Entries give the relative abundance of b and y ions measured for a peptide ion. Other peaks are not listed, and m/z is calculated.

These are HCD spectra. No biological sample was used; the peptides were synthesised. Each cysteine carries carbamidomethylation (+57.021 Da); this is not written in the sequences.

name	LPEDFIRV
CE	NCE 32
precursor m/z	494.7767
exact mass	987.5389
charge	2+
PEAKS
211.144/5 b2
274.187/3 y2
387.271/4 y3
438.235/100 y7²⁺
534.340/14 y4
649.367/38 y5
778.409/56 y6
875.462/31 y7
//

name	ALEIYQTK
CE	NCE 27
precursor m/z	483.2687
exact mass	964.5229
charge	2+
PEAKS
147.113/2 y1
185.128/48 b2
248.160/11 y2
270.145/2 y4²⁺
314.171/17 b3
376.219/8 y3
427.255/1 b4
447.750/5 y7²⁺
539.282/34 y4
652.366/41 y5
781.409/100 y6
894.493/3 y7
//

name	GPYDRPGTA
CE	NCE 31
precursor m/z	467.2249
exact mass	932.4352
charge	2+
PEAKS
155.081/27 b2
191.103/4 y2
318.145/2 b3
345.177/8 y4
438.714/18 y8²⁺
501.278/14 y5
589.273/7 b5
616.305/48 y6
743.347/3 b7
779.368/100 y7
//

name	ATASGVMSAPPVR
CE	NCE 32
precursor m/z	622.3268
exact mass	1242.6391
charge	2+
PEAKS
173.092/17 b2
175.119/7 y1
244.129/8 b3
331.161/6 b4
371.240/4 y3
379.205/2 y7²⁺
388.183/5 b5
468.293/75 y4
487.251/7 b6
539.330/25 y5
626.362/59 y6
757.403/100 y7
856.471/18 y8
913.492/34 y9
1000.524/28 y10
1071.562/18 y11
//

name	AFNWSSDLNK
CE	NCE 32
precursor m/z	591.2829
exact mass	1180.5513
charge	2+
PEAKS
147.113/8 y1
219.113/45 b2
261.156/23 y2
333.156/27 b3
374.240/17 y3
425.209/3 y7²⁺
482.230/1 y8²⁺
489.267/9 y4
519.235/3 b4
576.299/31 y5
663.331/100 y6
849.410/56 y7
963.453/61 y8
1110.521/2 y9
//

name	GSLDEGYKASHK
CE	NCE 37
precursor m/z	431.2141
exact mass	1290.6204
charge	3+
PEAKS
145.061/71 b2
147.113/90 y1
258.145/10 b3
284.172/53 y2
285.672/6 y5²⁺
367.203/5 y6²⁺
371.204/46 y3
395.714/39 y7²⁺
442.241/100 y4
460.235/35 y8²⁺
517.749/57 y9²⁺
570.336/61 y5
574.291/12 y10²⁺
733.399/13 y6
790.421/60 y7
919.463/13 y8
1034.490/16 y9
//

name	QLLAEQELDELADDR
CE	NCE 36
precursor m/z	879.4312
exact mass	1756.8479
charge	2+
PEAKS
175.119/48 y1
242.150/45 b2
290.146/100 y2
355.234/23 b3
405.173/12 y3
476.210/10 y4
589.294/23 y5
718.337/41 y6
833.364/30 y7
946.448/28 y8
1075.490/20 y9
1203.549/19 y10
1332.591/20 y11
1403.629/28 y12
1516.713/13 y13
//

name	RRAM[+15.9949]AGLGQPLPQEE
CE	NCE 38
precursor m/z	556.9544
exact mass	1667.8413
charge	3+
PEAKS
148.060/16 y1
277.103/3 y2
386.716/3 b7²⁺
405.162/4 y3
415.227/12 b8²⁺
479.256/100 b9²⁺
502.214/36 y4
527.782/42 b10²⁺
584.324/33 b11²⁺
632.851/1 b12²⁺
696.880/3 b13²⁺
829.446/1 b8
957.505/5 b9
//

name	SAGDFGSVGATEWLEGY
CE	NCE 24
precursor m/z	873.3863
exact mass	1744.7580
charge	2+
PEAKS
159.076/8 b2
182.081/77 y1
239.103/100 y2
331.125/20 b4
368.145/65 y3
478.193/14 b5
481.229/42 y4
535.215/13 b6
622.247/20 b7
667.309/45 y5
721.315/44 b8
796.351/18 y6
849.374/30 b10
897.399/19 y7
950.421/13 b11
968.436/7 y8
1025.457/31 y9
1079.464/53 b12
1124.526/10 y10
1265.543/52 b13
1268.579/7 y12
1378.627/28 b14
1415.648/7 y13
1507.670/24 b15
//

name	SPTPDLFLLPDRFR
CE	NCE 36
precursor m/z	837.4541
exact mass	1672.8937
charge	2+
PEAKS
175.119/22 y1
185.092/38 b2
286.140/13 b3
322.187/17 y2
458.772/2 y7²⁺
478.288/49 y3
498.219/7 b5
532.306/5 y8²⁺
588.848/100 y9²⁺
611.304/5 b6
646.362/2 y10²⁺
690.368/20 y5
694.888/65 y11²⁺
745.412/10 y12²⁺
750.398/1 b13²⁺
758.372/4 b7
793.938/9 y13²⁺
803.452/9 y6
871.456/5 b8
916.536/7 y7
984.540/2 b9
1063.605/7 y8
1176.689/6 y9
1388.769/8 y11
1499.789/2 b13
//

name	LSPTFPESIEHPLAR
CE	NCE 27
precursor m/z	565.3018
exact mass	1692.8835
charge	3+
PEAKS
201.123/17 b2
297.180/2 y5²⁺
456.293/20 y4
461.759/7 y8²⁺
526.280/4 y9²⁺
574.807/100 y10²⁺
593.352/9 y5
648.341/57 y11²⁺
698.865/20 y12²⁺
722.394/7 y6
747.391/43 y13²⁺
790.907/4 y14²⁺
922.510/4 y8
1051.553/2 y9
1148.606/13 y10
//